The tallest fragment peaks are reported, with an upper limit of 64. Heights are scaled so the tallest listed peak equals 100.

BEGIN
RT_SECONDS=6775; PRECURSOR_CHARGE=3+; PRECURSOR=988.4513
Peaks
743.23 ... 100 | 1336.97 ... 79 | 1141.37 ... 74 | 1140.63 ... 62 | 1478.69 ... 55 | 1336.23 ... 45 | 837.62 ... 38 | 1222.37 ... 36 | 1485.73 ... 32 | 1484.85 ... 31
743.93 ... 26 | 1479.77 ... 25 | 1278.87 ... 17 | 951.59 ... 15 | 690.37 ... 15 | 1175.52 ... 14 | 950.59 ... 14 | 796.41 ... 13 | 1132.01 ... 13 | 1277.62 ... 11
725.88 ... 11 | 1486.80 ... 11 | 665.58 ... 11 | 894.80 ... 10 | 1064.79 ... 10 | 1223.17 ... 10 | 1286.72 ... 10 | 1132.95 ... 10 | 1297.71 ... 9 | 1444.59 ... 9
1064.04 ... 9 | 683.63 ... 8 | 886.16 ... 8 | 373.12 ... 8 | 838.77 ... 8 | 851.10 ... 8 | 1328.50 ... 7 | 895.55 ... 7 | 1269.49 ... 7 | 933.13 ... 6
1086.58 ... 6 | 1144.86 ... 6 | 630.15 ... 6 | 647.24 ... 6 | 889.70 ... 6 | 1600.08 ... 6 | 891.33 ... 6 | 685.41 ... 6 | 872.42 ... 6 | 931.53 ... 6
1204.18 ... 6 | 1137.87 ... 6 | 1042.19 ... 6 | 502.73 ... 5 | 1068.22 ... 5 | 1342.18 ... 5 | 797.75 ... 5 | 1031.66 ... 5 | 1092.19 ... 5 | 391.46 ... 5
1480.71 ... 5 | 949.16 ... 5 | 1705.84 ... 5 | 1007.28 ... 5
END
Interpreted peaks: 690.37 y5, 743.23 y12++, 837.62 y6, 838.77 y6 13C, 894.80 y15++, 950.59 y7, 1042.19 y17++, 1064.04 b18++, 1132.01 y19-H2O++, 1141.37 y19++, 1175.52 b9, 1222.37 y20++, 1336.97 y22++, 1478.69 b12, 1479.77 b12 13C, 1485.73 y12, 1486.80 y12 13C
Rank 1: YKVEYPTMYSTDPEN[Deamidated]GHIFNC[Carbamidomethyl]IQR (confidence 0.90)
Formula: C131H191N33O42S2 | Monoisotopic mass: 2962.3266 Da | Mass error: +1.9 ppm | Share of listed intensity explained: 52% | Cleavages seen: 9 of 23 | Precursor neutral mass: 2962.332 Da

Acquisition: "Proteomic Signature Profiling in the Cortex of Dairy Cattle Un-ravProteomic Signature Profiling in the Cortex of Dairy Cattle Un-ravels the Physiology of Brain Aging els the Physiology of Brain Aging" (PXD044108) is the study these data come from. Biological source: Bos taurus. The sample: material: brain cortex; health: healthy; treatment: aged (16-24 years). The proteins underwent trypsin digestion. Acquired on LTQ Orbitrap with CID. Fragment m/z values are accurate only to about 0.5.